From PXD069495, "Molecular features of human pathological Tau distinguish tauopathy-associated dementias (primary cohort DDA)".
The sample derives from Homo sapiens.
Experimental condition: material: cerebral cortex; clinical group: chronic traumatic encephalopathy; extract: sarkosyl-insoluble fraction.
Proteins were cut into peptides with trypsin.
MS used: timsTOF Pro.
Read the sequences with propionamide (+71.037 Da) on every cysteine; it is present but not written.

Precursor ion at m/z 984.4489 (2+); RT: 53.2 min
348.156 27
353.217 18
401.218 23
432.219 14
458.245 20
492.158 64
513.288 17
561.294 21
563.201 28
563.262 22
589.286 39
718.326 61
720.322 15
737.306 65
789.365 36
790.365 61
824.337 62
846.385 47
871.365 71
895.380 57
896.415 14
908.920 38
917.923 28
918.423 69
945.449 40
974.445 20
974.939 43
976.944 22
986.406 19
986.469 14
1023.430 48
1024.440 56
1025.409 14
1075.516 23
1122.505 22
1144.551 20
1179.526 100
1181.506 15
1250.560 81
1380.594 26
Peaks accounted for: 401.218: b3; 432.219: y3; 458.245: b4; 492.158: int CGME; 563.262: y4; 589.286: b5; 718.326: b6; 737.306: y5; 789.365: b7; 824.337: y6; 846.385: b8; 871.365: y15(2+); 895.380: y7; 945.449: b9; 1023.430: y8; 1024.440: y8 M+1; 1122.505: y9; 1144.551: b11; 1179.526: y10; 1250.560: y11
Best candidate: LLCGMEAGVQASCMQER, 99%
Error: +5.0 ppm; Backbone bonds with an ion: 13 of 16; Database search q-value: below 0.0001; Organism: Homo sapiens; Order taken from the database: Q15-R17